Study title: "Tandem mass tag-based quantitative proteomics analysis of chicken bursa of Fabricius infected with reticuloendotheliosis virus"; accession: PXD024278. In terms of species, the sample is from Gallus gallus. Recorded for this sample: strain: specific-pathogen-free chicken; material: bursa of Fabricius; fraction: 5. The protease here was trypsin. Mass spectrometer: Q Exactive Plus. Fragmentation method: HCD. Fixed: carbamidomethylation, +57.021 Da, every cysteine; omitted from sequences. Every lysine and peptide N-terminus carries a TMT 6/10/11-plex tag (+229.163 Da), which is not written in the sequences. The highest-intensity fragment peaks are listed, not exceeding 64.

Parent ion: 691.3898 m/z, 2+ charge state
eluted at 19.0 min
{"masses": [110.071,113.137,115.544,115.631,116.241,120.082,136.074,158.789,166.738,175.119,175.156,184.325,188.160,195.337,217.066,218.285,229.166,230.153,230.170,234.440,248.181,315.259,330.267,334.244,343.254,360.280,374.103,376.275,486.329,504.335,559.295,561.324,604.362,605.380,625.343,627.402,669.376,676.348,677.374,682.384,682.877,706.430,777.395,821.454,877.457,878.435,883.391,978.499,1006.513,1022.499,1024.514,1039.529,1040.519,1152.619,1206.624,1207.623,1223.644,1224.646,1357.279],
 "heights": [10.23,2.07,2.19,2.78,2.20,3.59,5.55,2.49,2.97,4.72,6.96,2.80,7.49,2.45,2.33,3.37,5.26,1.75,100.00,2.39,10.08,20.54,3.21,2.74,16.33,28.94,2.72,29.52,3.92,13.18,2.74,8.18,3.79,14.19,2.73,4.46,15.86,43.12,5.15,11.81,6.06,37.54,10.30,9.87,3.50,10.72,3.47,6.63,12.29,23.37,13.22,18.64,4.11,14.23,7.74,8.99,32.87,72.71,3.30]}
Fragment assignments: 376.275 y1 +K, 504.335 y2 +Q, 605.380 y3 +T, 706.430 y4 +T, 821.454 y5 +D, 1039.529 y6 +W(diox), 343.254 b1 +I, 561.324 b2 +W(diox), 676.348 b3 +D, 777.395 b4 +T, 878.435 b5 +T, 1006.513 b6 +Q, 1022.499 y6-NH3, 315.259 a1, 682.384 precursor-H2O^2, 682.877 precursor-NH3^2, 230.170 tag ion
Best match: IW(diox)DTTQK [0.90]
PTMs: dioxidation on W2
Precursor error: -0.3 ppm
Intensity explained: 54%
Cleavages seen: 6 of 6
Observed mass: 1380.765 Da
Residues whose order the peaks leave open: none